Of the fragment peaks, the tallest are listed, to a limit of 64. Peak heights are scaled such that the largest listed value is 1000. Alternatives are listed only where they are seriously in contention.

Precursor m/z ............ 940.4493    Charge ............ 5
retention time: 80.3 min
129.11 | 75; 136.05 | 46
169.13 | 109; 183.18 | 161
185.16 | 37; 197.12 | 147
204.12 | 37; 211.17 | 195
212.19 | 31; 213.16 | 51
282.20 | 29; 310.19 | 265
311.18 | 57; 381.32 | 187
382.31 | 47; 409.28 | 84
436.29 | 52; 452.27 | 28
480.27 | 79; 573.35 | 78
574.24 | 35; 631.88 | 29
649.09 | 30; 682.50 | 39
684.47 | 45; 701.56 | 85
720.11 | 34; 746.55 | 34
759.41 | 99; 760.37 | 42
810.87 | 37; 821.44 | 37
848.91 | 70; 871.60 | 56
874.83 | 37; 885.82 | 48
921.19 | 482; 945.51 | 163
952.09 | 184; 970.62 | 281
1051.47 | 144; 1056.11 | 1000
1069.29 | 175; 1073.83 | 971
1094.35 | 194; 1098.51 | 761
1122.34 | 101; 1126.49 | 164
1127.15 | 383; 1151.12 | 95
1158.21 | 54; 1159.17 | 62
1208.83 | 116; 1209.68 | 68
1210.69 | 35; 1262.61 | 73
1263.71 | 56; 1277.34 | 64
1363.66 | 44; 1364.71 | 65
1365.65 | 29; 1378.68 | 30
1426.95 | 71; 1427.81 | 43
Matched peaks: y3 +NFR 436.29, y4 +H 573.35, y5 +W 759.41, y6 +W 945.51, y8 +WM 1262.61, y8^2+ 631.88, y9 +T 1363.66, y9^2+ 682.50, y10^2+ +K 746.55, y11^2+ +E 810.87, y17^2+ 1158.21, y19^2+ +HT 1277.34, y25^3+ 1056.11, y27^3+ +VI 1127.15, b2 +VP 197.12, b3 +L 310.19, b4 +V 409.28, b5 +A 480.27, b8 +PED 821.44, b20^2+ 1073.83, b13-H2O^2+ 701.56, a2 169.13, a3 282.20, a4 381.32, a5 452.27, imm(Y) 136.05, y4 isotope 574.24, y5 isotope 760.37, y8 isotope 1263.71
Putative peptide: VPLVAPEDLRDDVIENAPTTHTEEYSGEEKTWMWWHNFR (99%)
Error: +3.8 ppm
Matched intensity: 51%
Backbone bonds with an ion: 17 of 38
From protein: Protein arginine N-methyltransferase 5 (Prmt5, A0A0R4J049)
Residues: 155-193
Organism: Mus musculus
Precursor neutral mass: 4697.210 Da
Order not shown by the fragments: V1-P2, P6-D8, L9-D12, V13-I14, E15-T20, H21-T22, E23-E28, W32-M33, N37-R39

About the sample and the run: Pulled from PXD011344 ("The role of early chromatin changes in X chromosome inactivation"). The sample under study is from Mus musculus. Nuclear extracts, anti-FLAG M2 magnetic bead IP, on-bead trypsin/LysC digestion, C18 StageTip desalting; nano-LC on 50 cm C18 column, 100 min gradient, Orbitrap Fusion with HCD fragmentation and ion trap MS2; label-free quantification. Recorded for this sample: strain: TX1072 female embryonic stem cell line or derived clone; material: embryonic stem cell nuclear extract; extract: anti-FLAG immunoprecipitation, on-bead digest. Digestion was done with trypsin. The fragmentation method was HCD, and the measurements were made on Orbitrap Fusion. The fragment scans are low resolution (about ±0.5 m/z).